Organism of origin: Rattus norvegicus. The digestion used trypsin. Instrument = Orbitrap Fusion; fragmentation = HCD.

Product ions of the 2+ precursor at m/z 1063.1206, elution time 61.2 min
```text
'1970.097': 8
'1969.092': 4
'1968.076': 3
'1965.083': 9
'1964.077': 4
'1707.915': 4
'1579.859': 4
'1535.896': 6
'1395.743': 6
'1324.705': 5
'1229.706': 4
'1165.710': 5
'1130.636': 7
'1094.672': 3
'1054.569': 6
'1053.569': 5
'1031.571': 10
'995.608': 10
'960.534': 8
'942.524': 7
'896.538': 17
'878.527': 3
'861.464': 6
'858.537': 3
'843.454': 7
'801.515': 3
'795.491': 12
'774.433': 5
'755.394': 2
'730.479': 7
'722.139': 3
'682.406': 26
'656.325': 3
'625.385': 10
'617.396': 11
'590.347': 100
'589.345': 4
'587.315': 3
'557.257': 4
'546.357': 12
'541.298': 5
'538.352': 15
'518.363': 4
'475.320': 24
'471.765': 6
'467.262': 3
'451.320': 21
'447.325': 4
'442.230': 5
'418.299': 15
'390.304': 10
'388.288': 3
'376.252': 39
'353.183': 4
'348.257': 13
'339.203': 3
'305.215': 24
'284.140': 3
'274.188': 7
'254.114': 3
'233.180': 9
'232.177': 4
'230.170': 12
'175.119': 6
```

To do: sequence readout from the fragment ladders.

At charge 2+, a precursor m/z of 1063.1206 gives a neutral mass of 2124.227 Da.

y series, reading in from the C-terminus, initial value water plus a proton (19.018):
y1 451.320: +432.302 = K(+304.21)
y2 538.352: +87.032 = S
y3 625.385: +87.033 = S
y4 682.406: +57.021 = G
y5 795.491: +113.085 = L/I
y6 896.538: +101.047 = T
y7 995.608: +99.070 = V
y8 1094.672: +99.064 = V
y9 1165.710: +71.038 = A
y? 1535.896: +370.186 = a gap of unknown composition
Remaining mass between the last y ion and MH+: 589.34 = a gap consistent with E + R, or V + W, after taking off the terminal +304.21

We read the b series from the N-terminus, starting from a proton (1.007):
b1 376.252: +375.245 = A with the terminal +304.21
b2 475.320: +99.068 = V
b3 590.347: +115.027 = D
b5 774.433: +184.086 = a gap consistent with P + S
b6 861.464: +87.031 = S
b7 960.534: +99.070 = V
b8 1031.571: +71.037 = A
b9 1130.636: +99.065 = V
b10 1229.706: +99.070 = V

Sequence with mass gaps: (tmtpro)-AVD[184.086]SVAVVTLGSSK(tmtpro). I and L are not distinguished.

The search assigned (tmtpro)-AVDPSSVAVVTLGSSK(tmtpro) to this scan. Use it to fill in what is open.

- PS: calculated 184.085, observed 184.086
Calculated mass 2124.229 Da; observed 2124.227 Da.

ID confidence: 99%
Fragment assignments: y_1 451.320, y_2 538.352, y_3 625.385, y_4 682.406, y_5 795.491, y_6 896.538, y_7 995.608, y_8 1094.672, y_9 1165.710, y_13 1535.896, b_1 376.252, b_2 475.320, b_3 590.347, b_5 774.433, b_6 861.464, b_7 960.534, b_8 1031.571, b_9 1130.636, b_10 1229.706, y_6-H2O 878.527, b_6-H2O 843.454, b_7-H2O 942.524, a_1 348.257, a_2 447.325, PSSVA internal 442.230, PSSVAV internal 541.298, intact tag 305.215